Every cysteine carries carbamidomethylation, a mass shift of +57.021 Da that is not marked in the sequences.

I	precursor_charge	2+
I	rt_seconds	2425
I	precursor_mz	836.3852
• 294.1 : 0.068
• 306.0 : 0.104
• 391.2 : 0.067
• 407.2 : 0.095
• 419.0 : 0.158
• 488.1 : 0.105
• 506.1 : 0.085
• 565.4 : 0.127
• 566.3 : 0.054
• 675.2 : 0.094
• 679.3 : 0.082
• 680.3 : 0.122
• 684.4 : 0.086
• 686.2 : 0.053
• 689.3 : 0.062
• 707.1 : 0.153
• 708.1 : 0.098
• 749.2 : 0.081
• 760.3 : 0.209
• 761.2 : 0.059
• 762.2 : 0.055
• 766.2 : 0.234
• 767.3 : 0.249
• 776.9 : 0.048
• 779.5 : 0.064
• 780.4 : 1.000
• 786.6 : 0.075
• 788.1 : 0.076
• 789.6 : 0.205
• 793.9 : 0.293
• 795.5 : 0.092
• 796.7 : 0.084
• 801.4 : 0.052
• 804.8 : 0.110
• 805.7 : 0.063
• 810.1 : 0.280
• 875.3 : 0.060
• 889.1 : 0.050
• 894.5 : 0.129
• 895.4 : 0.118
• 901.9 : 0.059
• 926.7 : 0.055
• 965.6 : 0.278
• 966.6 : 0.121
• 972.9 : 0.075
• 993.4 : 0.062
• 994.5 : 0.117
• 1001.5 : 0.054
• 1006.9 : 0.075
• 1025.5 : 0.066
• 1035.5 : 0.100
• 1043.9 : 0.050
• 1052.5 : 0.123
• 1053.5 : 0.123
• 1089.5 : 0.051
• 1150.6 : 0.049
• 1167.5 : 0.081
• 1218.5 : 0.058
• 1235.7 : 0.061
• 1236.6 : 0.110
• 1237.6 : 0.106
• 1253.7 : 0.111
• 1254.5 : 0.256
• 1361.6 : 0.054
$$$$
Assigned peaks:
294.1 → y(2)
407.2 → y(3)
565.4 → y(5)
766.2 → y(7)
894.5 → y(8)
965.6 → y(9)
1052.5 → y(10)
1253.7 → y(12)
306.0 → b(2)
419.0 → b(3)
506.1 → b(4)
707.1 → b(6)
993.4 → b(9)
1035.5 → y(10)-NH3
1235.7 → y(12)-H2O
1236.6 → y(12)-NH3
488.1 → b(4)-H2O
689.3 → b(6)-H2O
760.3 → b(7)-H2O
1089.5 → b(10)-H2O
1361.6 → b(13)-NH3
391.2 → a(3)
679.3 → y(6) or a(6)
566.3 → y(5) iso1
966.6 → y(9) iso1
1237.6 → y(12)-NH3 iso1
Candidate sequences:
  [+27.9949]-NYISNSAQSNGTLM[+15.9949]K | good
Share of listed intensity explained: 38%
Order not shown by the fragments: N1-Y2, G11-T12, M14-K15

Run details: The study's record names Mus musculus and Rattus norvegicus. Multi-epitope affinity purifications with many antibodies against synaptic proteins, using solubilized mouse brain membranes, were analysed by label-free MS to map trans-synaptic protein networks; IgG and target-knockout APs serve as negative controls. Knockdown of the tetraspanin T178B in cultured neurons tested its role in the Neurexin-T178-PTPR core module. Recorded for this sample: material: brain membrane fraction; treatment: affinity purification with anti-NRX3; method: Orbitrap Elite, CID top10. The enzyme used for digestion was trypsin. Method used for fragmentation: CID. Expect fragment mass errors of up to 0.5 m/z.